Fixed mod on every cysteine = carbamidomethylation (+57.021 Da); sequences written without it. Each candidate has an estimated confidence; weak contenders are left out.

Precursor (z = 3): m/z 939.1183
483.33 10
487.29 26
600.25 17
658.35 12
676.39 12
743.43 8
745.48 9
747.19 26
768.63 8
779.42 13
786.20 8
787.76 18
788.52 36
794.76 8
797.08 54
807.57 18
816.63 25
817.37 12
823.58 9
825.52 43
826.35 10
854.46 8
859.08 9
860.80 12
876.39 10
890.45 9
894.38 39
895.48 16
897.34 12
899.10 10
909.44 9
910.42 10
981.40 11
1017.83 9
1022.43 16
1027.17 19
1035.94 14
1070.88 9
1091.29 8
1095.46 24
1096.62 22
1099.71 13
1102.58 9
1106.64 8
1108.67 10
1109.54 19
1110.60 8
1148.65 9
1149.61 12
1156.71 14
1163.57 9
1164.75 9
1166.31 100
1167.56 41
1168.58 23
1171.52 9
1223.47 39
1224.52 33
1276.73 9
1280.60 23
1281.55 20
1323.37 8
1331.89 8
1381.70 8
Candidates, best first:
- HTGPGILSM[Oxidation]ANAGPNTNGSQFFICTAK[Label:13C(6)15N(2)] 99%
Elemental formula: C114[13C]6H187N33[15N]2O39S2
Monoisotopic mass: 2814.3309 Da
From protein: Peptidyl-prolyl cis-trans isomerase A (PPIA, P62937)
Position in protein: 92-118
Precursor neutral mass: 2814.333 Da
Fragment assignments:
483.33 10 none
487.29 26 y4
600.25 17 y5
658.35 12 b7-H2O
676.39 12 b7
743.43 8 none
745.48 9 none
747.19 26 y6
768.63 8 b16++
779.42 13 none
786.20 8 none
787.76 18 none
788.52 36 none
794.76 8 none
797.08 54 y14++
807.57 18 none
816.63 25 none
817.37 12 none
823.58 9 none
825.52 43 y15++ or b17++
826.35 10 none
854.46 8 none
859.08 9 none
860.80 12 y16++
876.39 10 y7-H2O
890.45 9 none
894.38 39 y7
895.48 16 y7 13C
897.34 12 b19++
899.10 10 none
909.44 9 none
910.42 10 b9
981.40 11 b10
1017.83 9 none
1022.43 16 y8
1027.17 19 y19++
1035.94 14 none
1070.88 9 y20++
1091.29 8 none
1095.46 24 b11
1096.62 22 none
1099.71 13 none
1102.58 9 none
1106.64 8 none
1108.67 10 b22++
1109.54 19 y9
1110.60 8 y9 13C
1148.65 9 none
1149.61 12 none
1156.71 14 none
1163.57 9 none
1164.75 9 none
1166.31 100 y10 or b12
1167.56 41 none
1168.58 23 none
1171.52 9 none
1223.47 39 b13
1224.52 33 b13 13C
1276.73 9 none
1280.60 23 y11
1281.55 20 y11 13C
1323.37 8 none
1331.89 8 none
1381.70 8 y12

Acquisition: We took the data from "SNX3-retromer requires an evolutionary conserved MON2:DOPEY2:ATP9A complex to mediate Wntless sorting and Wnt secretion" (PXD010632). The specimen is from Homo sapiens. The digesting enzyme was trypsin. Note that the data were acquired on LTQ Orbitrap Velos with CID fragmentation. The fragment scans are low resolution (about ±0.5 m/z).